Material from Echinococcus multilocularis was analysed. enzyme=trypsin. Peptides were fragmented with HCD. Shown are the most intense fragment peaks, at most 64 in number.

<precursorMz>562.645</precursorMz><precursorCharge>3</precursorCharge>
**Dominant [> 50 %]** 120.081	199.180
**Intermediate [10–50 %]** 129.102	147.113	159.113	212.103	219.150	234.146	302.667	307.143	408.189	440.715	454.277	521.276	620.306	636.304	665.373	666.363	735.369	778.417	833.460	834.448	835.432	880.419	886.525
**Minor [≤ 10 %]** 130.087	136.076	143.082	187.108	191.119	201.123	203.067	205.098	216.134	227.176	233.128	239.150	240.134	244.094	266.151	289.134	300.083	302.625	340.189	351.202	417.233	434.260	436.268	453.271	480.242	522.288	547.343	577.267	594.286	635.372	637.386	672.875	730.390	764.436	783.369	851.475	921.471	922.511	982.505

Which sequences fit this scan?
LLDSDQKPLEISISK
Assignment confidence: 90%

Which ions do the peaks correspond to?
147.113 y1 | 234.146 y2 | 434.260 y4 | 547.343 y5 | 886.525 y8 | 672.875 y12 2+ | 730.390 y13 2+ | 227.176 b2 | 129.102 y1-H2O | 130.087 y1-NH3 | 216.134 y2-H2O | 417.233 y4-NH3 | 778.417 y14-NH3 2+ | 199.180 a2 | 340.189 int PLE | 453.271 int PLEI
Probable second peptide in the scan: AAFGLANEGFK/2 at m/z 562.79, with 143.082 b2 | 351.202 y3 | 594.286 y5 | 835.432 y8 | 982.505 y9